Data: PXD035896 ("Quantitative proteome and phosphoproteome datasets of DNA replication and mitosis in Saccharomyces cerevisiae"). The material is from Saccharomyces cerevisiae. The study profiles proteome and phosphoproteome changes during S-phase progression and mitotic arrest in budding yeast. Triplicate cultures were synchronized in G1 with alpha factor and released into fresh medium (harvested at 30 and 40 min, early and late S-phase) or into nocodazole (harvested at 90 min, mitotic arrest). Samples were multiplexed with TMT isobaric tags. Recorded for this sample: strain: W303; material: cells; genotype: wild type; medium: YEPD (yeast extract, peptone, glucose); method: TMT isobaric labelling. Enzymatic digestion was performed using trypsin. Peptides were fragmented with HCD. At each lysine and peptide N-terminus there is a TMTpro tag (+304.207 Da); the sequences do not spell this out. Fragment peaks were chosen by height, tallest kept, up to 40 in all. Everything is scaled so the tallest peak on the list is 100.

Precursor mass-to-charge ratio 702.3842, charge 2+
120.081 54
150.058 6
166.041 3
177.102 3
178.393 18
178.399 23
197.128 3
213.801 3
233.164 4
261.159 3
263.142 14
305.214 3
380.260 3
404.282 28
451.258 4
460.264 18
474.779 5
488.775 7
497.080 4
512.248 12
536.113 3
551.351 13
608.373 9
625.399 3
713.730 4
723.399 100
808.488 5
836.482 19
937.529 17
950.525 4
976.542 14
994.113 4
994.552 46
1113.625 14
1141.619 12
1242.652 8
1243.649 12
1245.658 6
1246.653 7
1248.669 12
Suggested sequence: VFGDLTGFLM - high, 99%
Theoretical neutral mass: 1402.7491 Da; Precursor mass error: +3.4 ppm; Intensity explained: 68%; Protein match: Argininosuccinate lyase (ARG4, P04076); Organism: Saccharomyces cerevisiae; Neutral mass: 1402.754 Da; Specificity: one end was not made by the enzyme
Annotation: 120.081 is immonium F; 150.058 is y1; 233.164 is int FL-CO; 261.159 is int FL; 263.142 is y2; 305.214 is cleaved tag; 404.282 is b1; 551.351 is b2; 608.373 is b3; 723.399 is b4; 808.488 is a5; 836.482 is b5; 937.529 is b6; 976.542 is b7-H2O; 994.552 is b7; 1113.625 is a8; 1141.619 is b8